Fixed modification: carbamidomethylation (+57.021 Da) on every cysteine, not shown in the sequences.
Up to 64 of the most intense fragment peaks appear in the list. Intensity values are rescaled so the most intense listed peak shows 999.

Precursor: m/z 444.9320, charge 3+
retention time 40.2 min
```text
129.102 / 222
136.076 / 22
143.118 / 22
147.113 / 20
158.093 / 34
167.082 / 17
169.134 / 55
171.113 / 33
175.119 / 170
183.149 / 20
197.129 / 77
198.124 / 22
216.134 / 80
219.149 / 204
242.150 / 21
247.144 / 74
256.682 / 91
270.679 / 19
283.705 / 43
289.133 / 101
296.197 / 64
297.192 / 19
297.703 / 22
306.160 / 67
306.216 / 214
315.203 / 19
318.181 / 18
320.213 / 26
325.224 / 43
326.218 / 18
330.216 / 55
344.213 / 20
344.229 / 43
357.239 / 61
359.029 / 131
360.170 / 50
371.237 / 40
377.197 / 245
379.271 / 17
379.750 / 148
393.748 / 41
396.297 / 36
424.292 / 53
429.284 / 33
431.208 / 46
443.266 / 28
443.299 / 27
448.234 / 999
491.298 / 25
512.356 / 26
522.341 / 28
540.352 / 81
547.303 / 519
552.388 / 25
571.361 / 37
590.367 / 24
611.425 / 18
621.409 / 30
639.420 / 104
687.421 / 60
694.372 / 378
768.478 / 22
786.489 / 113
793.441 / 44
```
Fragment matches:
y1 175.119
y2 306.160
y3 377.197
y4 448.234
y5 547.303
y6 694.372
y7 793.441
b2 216.134
b3 344.229
b5 540.352
b5²⁺ 270.679
b6 639.420
b6²⁺ 320.213
b7 786.489
b7²⁺ 393.748
y1-NH3 158.093
y2-NH3 289.133
y3-NH3 360.170
y4-NH3 431.208
b2-H2O 198.124
b3-H2O 326.218
b5-H2O 522.341
b6-H2O 621.409
b7-H2O 768.478
a5 512.356
a6 611.425
internal VA-CO 143.118
internal PV-CO 169.134
internal VA 171.113
internal PV 197.129
internal VF-CO 219.149
internal VAA 242.150
internal VF 247.144
internal PVV 296.197
internal FVA 318.181
internal KPV 325.224
internal KPVV 424.292
internal PVVF 443.266
Plausible peptides: {"SKKPVVFVAAMR": 0.99}
PTMs: none
Mass error: -0.4 ppm
Bonds covered: 9 of 11
Precursor neutral mass: 1331.774 Da
Order not shown by the fragments: S1-K2, P4-V5

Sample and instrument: Organisms in this study: Sulfurospirillum multivorans and Sulfurospirillum cavolei NBRC 109482. Experimental condition: material: cells; extract: crude extract, short SDS gel cleanup. Protein digestion was performed with trypsin. Setup: Orbitrap Fusion, HCD.